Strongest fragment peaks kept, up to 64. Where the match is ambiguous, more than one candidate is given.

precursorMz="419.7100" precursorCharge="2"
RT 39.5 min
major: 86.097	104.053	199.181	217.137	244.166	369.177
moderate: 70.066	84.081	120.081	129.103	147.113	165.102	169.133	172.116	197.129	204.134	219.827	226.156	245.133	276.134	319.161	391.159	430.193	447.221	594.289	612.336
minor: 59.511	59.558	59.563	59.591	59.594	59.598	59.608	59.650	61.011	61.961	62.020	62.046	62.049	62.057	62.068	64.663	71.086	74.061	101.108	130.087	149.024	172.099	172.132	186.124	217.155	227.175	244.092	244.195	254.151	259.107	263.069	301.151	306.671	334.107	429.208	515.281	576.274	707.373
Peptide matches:
1) MIFQDGK - near certain
Chemical formula: C37H59N9O11S; Calculated mass: 837.4055 Da; Backbone bonds with an ion: 6 of 6; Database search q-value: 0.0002; Order taken from the database: none
What each peak is: 84.081 is Imm-K-NH3, 86.097 is Imm-L/I, 101.108 is Imm-K, 104.053 is Imm-M, 120.081 is Imm-F, 129.103 is y1-H2O+, 130.087 is y1-NH3+, 147.113 is y1+, 186.124 is y2-H2O+, 204.134 is y2+, 217.137 is a2+, 244.092 is int. QD, 245.133 is b2+, 276.134 is int. FQ, 301.151 is y3-H2O+, 319.161 is y3+, 391.159 is int. FQD, 429.208 is y4-H2O+, 430.193 is y4-NH3+, 447.221 is y4+, 576.274 is y5-H2O+, 594.289 is y5+, 707.373 is y6+

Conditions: Origin (species): Drosophila melanogaster. The study examines how the CELF family RNA-binding protein Bruno 1 (Bru1) controls myofibril assembly, growth and maturation and a developmental splicing transition in Drosophila indirect flight muscle. Whole-proteome label-free mass spectrometry compared control (w1118) and bru1 mutant (bru1M2) flight muscle at 72 h after puparium formation and in 1-day adults, with 4 biological replicates per genotype, alongside mRNA-Seq. Recorded for this sample: material: flight muscle. Digested with trypsin. Mass spectrometer Q Exactive HF, fragmentation HCD.